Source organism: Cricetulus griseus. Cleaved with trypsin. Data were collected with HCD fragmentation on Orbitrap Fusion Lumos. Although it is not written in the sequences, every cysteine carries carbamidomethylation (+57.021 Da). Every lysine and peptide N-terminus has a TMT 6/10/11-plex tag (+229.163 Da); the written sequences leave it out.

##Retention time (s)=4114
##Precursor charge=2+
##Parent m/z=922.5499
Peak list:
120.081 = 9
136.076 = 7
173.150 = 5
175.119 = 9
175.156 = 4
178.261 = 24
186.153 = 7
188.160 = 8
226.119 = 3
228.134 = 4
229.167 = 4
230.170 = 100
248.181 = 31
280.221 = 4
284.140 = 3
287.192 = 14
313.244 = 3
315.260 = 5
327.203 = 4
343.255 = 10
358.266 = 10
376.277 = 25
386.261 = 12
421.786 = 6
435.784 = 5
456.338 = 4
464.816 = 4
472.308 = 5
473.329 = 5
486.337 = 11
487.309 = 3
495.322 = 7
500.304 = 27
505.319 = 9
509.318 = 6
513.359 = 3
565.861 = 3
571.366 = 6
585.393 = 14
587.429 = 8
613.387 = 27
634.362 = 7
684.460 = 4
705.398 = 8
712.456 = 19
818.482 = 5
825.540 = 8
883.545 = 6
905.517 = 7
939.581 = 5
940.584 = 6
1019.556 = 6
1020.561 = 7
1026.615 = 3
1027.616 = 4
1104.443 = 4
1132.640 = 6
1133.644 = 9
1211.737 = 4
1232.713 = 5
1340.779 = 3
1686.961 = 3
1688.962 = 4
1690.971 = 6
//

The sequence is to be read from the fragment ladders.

Precursor record: m/z 922.5499 | charge 2+ | neutral mass 1843.085 Da.

y-ion ladder, read starting at the C-terminus, from H2O plus a proton (19.018):
y1 376.277: +357.259 = K(+229.16)
y2 505.319: +129.042 = E
y3 634.362: +129.043 = E
y4 705.398: +71.036 = A
y5 818.482: +113.084 = L/I
y6 905.517: +87.035 = S
y7 1019.556: +114.039 = N
y8 1132.640: +113.084 = L/I
Subtract the last y ion from the whole peptide (MH+): 711.45 = a gap, left open

From the N-terminus, the b series, with one proton (1.007) as its origin:
b1 287.192: +286.185 = G with the terminal +229.16
b2 386.261: +99.069 = V
b3 500.304: +114.043 = N
b4 613.387: +113.083 = L/I
b5 712.456: +99.069 = V
b6 825.540: +113.084 = L/I
b7 939.581: +114.041 = N
b8 1026.615: +87.034 = S

Answer: the peptide is GVNLVLNSLAEEK, with calculated mass 1843.082 Da. The ladders do not distinguish L from I.

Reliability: near certain
Annotation: 376.277 y(1), 505.319 y(2), 634.362 y(3), 705.398 y(4), 818.482 y(5), 905.517 y(6), 1019.556 y(7), 1132.640 y(8), 287.192 b(1), 386.261 b(2), 500.304 b(3), 613.387 b(4), 712.456 b(5), 825.540 b(6), 939.581 b(7), 1026.615 b(8), 487.309 y(2)-H2O, 358.266 a(2), 472.308 a(3), 585.393 a(4), 684.460 a(5), 327.203 VNL internal, 230.170 cleaved tag, 1020.561 y(7) M+1, 1027.616 b(8) M+1